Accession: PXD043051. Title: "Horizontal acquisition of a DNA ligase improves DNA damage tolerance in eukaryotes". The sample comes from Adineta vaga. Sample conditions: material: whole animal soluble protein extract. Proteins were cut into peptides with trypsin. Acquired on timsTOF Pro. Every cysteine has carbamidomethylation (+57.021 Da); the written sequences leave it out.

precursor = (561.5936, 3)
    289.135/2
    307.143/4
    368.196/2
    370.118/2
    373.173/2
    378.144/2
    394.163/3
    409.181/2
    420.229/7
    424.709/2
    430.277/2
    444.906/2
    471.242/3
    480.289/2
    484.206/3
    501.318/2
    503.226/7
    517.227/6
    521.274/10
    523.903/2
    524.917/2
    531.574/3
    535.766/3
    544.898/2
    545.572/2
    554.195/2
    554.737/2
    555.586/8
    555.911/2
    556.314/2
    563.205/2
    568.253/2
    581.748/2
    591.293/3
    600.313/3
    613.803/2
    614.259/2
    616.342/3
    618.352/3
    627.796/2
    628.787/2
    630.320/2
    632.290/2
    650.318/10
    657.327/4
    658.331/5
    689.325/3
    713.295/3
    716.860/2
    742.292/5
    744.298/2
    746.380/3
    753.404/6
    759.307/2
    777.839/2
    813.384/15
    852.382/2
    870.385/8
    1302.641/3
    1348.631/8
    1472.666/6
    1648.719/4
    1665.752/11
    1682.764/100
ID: [Gln->pyro-Glu]-QEEDKEKYETLCK
Confidence in the match: very high, 99%
Mods: cyclisation to pyroglutamate on the N-terminus
Calculated monoisotopic mass: 1681.7505 Da
Backbone bonds with an ion: 8 of 12
Neutral mass: 1681.759 Da
Residues the ladder does not order: Q1-E3, D4-K5, C12-K13
Peaks accounted for: {"y2 +CK": 307.14, "y3 +L": 420.23, "y4 +T": 521.27, "y5 +E": 650.32, "y6 +Y": 813.38, "y7^2+ +K": 471.24, "y8^2+ +E": 535.77, "y10^2+ +DK": 657.33, "b3 +[Gln->pyro-Glu]-QEE": 370.12, "b6 +DKE": 742.29, "b7 +K": 870.39, "b8^2+ +Y": 517.23, "b9^2+ +E": 581.75, "y2-H2O": 289.14, "y9-NH3^2+": 591.29, "y12-NH3^2+": 777.84, "b7-H2O": 852.38, "p-H2O^3+": 555.59, "p-NH3^3+": 555.91, "p": 1682.76, "internal EDK": 373.17, "internal YET": 394.16}
Likely interfering peptide: NPNNCVTMHDAGVVR, charge 3, m/z 561.93; its peaks: y4 430.28, y5 501.32, y6 616.34, y7 753.40, y13 1472.67